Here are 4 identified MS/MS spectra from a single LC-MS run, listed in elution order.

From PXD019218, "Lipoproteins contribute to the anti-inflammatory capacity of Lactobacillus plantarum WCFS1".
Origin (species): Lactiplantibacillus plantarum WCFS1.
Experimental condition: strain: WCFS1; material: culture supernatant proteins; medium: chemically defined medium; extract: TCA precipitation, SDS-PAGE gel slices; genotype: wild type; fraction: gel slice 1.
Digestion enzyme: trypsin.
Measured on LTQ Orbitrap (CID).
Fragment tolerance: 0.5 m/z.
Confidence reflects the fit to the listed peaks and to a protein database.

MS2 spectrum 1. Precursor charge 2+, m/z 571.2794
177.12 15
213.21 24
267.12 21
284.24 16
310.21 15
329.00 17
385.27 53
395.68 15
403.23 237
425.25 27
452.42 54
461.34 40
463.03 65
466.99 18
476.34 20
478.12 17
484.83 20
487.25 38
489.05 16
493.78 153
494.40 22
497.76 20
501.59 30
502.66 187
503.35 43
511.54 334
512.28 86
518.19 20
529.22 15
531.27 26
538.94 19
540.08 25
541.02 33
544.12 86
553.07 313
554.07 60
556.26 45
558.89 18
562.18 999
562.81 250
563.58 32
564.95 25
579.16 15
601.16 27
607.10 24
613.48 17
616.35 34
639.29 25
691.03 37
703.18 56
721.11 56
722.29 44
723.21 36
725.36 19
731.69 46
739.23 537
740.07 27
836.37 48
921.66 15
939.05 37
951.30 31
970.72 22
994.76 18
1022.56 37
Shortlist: {"TTTIHNAPDAT": "confident"}
Bond coverage: 3 of 10
Fragment assignments: 403.23 = y4; 502.66 = b10-H2O++; 511.54 = b10++ or y10-H2O++; 562.18 = precursor-H2O++; 739.23 = b7; 740.07 = b7 M+1; 836.37 = b8; 951.30 = b9

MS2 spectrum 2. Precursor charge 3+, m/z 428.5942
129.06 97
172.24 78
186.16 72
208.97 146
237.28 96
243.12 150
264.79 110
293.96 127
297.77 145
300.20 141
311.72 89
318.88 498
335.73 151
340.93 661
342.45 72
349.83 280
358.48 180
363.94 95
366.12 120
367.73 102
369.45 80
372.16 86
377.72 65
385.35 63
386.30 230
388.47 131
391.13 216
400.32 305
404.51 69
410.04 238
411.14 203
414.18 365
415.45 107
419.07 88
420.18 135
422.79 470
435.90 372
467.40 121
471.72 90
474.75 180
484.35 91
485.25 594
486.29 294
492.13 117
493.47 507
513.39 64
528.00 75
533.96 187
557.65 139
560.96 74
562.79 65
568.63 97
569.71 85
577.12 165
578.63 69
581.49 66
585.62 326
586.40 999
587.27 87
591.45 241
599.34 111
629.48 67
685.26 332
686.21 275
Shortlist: {"LGKN[+0.9840]GKVTPGIAK": "confident"}
Bond coverage: 9 of 12
Fragment assignments: 129.06 = y1-H2O; 300.20 = b6++; 318.88 = b10+++; 349.83 = b7++; 400.32 = b8++; 414.18 = b4; 422.79 = precursor-H2O+++; 435.90 = y9++; 485.25 = y5; 493.47 = y10++; 533.96 = b11++; 557.65 = y11++; 585.62 = y12++; 586.40 = y6; 587.27 = y6 M+1; 599.34 = b6; 685.26 = y7

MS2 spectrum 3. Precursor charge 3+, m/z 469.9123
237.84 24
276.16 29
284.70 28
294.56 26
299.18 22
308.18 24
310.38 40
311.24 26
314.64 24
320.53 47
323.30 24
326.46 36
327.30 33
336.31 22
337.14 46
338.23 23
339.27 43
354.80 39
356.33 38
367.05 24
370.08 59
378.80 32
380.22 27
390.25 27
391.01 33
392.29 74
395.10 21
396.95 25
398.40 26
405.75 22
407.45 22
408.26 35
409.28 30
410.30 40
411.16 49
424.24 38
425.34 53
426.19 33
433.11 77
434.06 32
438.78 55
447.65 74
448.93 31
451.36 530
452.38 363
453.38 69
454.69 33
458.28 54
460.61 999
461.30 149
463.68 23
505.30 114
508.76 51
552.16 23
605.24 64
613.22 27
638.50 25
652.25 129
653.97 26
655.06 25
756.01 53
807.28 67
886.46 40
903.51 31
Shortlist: {"VVEGNEQFISASK": "fairly confident"}
Bond coverage: 3 of 12
Fragment assignments: 392.29 = y4; 505.30 = y5; 652.25 = y6; 903.51 = b8

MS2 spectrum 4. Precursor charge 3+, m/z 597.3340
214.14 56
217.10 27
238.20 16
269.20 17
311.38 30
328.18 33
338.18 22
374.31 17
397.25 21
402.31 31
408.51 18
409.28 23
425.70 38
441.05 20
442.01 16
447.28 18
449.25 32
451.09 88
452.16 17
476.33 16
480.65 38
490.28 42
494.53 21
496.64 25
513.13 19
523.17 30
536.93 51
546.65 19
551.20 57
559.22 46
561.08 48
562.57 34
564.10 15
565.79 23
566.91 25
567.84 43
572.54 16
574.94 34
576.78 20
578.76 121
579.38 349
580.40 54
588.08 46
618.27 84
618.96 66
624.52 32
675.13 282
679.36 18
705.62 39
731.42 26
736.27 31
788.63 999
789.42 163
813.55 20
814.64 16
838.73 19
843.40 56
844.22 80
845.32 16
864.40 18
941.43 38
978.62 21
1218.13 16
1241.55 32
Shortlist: {"NVNLIYIGDKLEVNGK via the M+1 peak": "fairly confident"}
Bond coverage: 6 of 15
Fragment assignments: 214.14 = b2; 328.18 = b3; 536.93 = y10++; 565.79 = b10++; 618.27 = y11++; 675.13 = y12++; 731.42 = y13++; 788.63 = y14++